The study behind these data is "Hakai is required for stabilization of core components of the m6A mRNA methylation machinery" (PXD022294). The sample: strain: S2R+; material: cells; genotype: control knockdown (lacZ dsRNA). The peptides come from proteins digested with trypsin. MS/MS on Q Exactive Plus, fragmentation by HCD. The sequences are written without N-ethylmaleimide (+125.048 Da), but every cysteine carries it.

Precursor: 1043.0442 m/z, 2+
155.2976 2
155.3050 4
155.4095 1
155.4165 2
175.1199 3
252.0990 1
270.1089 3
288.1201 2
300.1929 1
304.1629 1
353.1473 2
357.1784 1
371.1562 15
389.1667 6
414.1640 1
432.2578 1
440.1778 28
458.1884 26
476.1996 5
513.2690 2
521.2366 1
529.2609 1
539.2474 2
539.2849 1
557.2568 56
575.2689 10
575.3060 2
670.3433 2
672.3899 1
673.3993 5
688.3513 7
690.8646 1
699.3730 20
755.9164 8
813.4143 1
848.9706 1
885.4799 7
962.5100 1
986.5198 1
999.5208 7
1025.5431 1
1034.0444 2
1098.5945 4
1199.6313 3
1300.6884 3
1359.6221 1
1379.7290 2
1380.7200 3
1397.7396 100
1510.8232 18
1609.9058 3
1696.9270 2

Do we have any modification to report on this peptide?
Yes, it carries acetylation on the N-terminus.

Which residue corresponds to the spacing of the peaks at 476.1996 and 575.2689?
The spacing of 99.0693 matches valine (V), whose residue mass is 99.0684.

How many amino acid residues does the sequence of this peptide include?
Its length is 19 residues.

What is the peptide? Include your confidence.
[+42.0106]-ASSTSVIPTTVNPDLQKER, 0.99

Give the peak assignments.
y1: 175.1199
y2: 304.1629
y3: 432.2578
y5: 673.3993
y7: 885.4799
y8: 999.5208
y9: 1098.5945
y10: 1199.6313
y11: 1300.6884
y12: 1397.7396
y12(2+): 699.3730
y13: 1510.8232
y13(2+): 755.9164
y14: 1609.9058
y15: 1696.9270
y15(2+): 848.9706
y18(2+): 986.5198
b3: 288.1201
b4: 389.1667
b5: 476.1996
b6: 575.2689
b7: 688.3513
y12-18: 1379.7290
y12-17: 1380.7200
y12-17(2+): 690.8646
b3-18: 270.1089
b4-18: 371.1562
b5-18: 458.1884
b6-18: 557.2568
b7-18: 670.3433
precursor-18(2+): 1034.0444
internal SVI: 300.1929
internal DLQ: 357.1784
internal PTTVN: 513.2690

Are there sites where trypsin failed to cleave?
missed=1; after K17.

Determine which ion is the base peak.
The peak at m/z 1397.7396 belongs to y12, i.e. the last 12 residues (PTTVNPDLQKER), charge 1+.